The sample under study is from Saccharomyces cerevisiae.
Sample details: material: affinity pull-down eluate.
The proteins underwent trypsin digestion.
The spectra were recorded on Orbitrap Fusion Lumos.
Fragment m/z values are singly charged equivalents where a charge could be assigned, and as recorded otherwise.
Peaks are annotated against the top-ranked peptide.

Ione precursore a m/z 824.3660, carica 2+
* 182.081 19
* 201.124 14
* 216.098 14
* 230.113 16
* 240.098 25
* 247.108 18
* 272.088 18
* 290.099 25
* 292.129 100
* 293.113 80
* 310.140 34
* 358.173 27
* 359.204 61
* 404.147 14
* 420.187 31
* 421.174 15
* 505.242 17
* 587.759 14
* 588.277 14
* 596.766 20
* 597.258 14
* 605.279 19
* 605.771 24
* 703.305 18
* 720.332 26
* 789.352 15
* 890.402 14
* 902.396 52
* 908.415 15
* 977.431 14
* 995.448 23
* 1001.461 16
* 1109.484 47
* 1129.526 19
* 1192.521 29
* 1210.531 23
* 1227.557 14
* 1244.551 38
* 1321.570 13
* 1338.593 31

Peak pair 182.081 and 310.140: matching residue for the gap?
The gap comes to 128.059. The residue that fits is glutamine (Q), residue mass 128.059.

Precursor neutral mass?
1646.717 Da = 2 × (m/z − 1.00728).

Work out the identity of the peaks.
[(182.081, "y1"), (310.140, "y2"), (358.173, "b3"), (505.242, "b4"), (720.332, "b6"), (908.415, "b8"), (995.448, "b9"), (1109.484, "b10"), (1210.531, "b11"), (605.771, "b11²⁺"), (1338.593, "b12"), (292.129, "y2-H2O"), (293.113, "y2-NH3"), (420.187, "y3-H2O"), (421.174, "y3-NH3"), (588.277, "b5-H2O"), (703.305, "b6-NH3"), (789.352, "b7-H2O"), (890.402, "b8-H2O"), (977.431, "b9-H2O"), (1192.521, "b11-H2O"), (596.766, "b11-H2O²⁺"), (597.258, "b11-NH3²⁺"), (1321.570, "b12-NH3"), (216.098, "int(TN)"), (230.113, "int(TQ)")]

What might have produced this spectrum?
KNDFTNSTSNTQQY (99%)

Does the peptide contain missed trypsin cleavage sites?
The chain stayed uncut after K1, which makes 1.

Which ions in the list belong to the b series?
b3, b4, b6, b8, b9, b10, b11 and b12.